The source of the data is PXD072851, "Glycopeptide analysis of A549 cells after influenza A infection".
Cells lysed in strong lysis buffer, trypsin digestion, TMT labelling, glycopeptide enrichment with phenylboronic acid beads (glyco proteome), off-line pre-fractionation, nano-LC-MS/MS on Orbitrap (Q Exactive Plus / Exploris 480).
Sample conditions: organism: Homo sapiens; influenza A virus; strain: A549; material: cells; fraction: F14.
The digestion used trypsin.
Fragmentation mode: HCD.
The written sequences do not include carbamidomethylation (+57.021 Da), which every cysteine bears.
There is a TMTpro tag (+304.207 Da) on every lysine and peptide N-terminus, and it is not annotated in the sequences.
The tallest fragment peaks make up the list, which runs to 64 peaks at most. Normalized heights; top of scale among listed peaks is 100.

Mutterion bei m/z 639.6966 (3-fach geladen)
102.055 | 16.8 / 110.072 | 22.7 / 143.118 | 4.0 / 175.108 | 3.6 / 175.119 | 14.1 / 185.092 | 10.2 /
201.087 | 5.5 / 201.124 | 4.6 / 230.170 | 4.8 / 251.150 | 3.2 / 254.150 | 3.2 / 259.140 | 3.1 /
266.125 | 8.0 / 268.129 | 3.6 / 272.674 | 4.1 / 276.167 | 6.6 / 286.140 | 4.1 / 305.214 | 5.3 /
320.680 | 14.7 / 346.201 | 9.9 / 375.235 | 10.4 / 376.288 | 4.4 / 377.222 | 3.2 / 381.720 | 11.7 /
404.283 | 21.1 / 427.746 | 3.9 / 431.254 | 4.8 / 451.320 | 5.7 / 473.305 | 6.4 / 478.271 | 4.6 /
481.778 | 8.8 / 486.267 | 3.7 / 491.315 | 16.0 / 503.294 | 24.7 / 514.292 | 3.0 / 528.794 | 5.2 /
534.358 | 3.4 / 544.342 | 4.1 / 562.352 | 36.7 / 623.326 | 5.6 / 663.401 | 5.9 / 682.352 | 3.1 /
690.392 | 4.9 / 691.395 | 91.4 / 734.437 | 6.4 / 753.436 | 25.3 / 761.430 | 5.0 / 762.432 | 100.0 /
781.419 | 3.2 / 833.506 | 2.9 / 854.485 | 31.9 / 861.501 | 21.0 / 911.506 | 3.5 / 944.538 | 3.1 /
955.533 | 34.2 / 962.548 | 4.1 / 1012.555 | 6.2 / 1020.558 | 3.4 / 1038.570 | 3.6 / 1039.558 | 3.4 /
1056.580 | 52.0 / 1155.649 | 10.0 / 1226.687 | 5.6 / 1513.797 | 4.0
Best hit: VSAEAVTTTLHQVTR (confidence 99%)
Modifications: only the fixed ones
Theoretical neutral mass: 1916.0652 Da
Error: +1.5 ppm
Share of listed intensity explained: 86%
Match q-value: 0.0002
Protein's organism: Homo sapiens
Neutral mass: 1916.068 Da
Order taken from the database: none
Annotation:
102.055 | 16.8 [Imm-E] / 110.072 | 22.7 [Imm-H] / 143.118 | 4.0 [unknown] / 175.108 | 3.6 [unknown] / 175.119 | 14.1 [y(1)+] / 185.092 | 10.2 [unknown] /
201.087 | 5.5 [int(AE)] / 201.124 | 4.6 [int(VT)] / 230.170 | 4.8 [unknown] / 251.150 | 3.2 [int(LH)] / 254.150 | 3.2 [unknown] / 259.140 | 3.1 [y(2)-NH3+] /
266.125 | 8.0 [int(HQ)] / 268.129 | 3.6 [unknown] / 272.674 | 4.1 [unknown] / 276.167 | 6.6 [y(2)+] / 286.140 | 4.1 [unknown] / 305.214 | 5.3 [cleaved tag] /
320.680 | 14.7 [y(5)++] / 346.201 | 9.9 [unknown] / 375.235 | 10.4 [y(3)+] / 376.288 | 4.4 [a(1)+] / 377.222 | 3.2 [y(6)++] / 381.720 | 11.7 [unknown] /
404.283 | 21.1 [b(1)+] / 427.746 | 3.9 [y(7)++] / 431.254 | 4.8 [unknown] / 451.320 | 5.7 [unknown] / 473.305 | 6.4 [b(2)-H2O+] / 478.271 | 4.6 [y(8)++] /
481.778 | 8.8 [unknown] / 486.267 | 3.7 [y(4)-NH3+] / 491.315 | 16.0 [b(2)+] / 503.294 | 24.7 [y(4)+] / 514.292 | 3.0 [unknown] / 528.794 | 5.2 [y(9)++] /
534.358 | 3.4 [a(3)+] / 544.342 | 4.1 [b(3)-H2O+] / 562.352 | 36.7 [b(3)+] / 623.326 | 5.6 [y(5)-NH3+] / 663.401 | 5.9 [a(4)+] / 682.352 | 3.1 [unknown] /
690.392 | 4.9 [unknown] / 691.395 | 91.4 [b(4)+] / 734.437 | 6.4 [a(5)+] / 753.436 | 25.3 [y(6)+] / 761.430 | 5.0 [unknown] / 762.432 | 100.0 [b(5)+] /
781.419 | 3.2 [unknown] / 833.506 | 2.9 [a(6)+] / 854.485 | 31.9 [y(7)+] / 861.501 | 21.0 [b(6)+] / 911.506 | 3.5 [unknown] / 944.538 | 3.1 [b(7)-H2O+] /
955.533 | 34.2 [y(8)+] / 962.548 | 4.1 [b(7)+] / 1012.555 | 6.2 [unknown] / 1020.558 | 3.4 [unknown] / 1038.570 | 3.6 [y(9)-H2O+] / 1039.558 | 3.4 [y(9)-NH3+] /
1056.580 | 52.0 [y(9)+] / 1155.649 | 10.0 [y(10)+] / 1226.687 | 5.6 [y(11)+] / 1513.797 | 4.0 [y(14)+]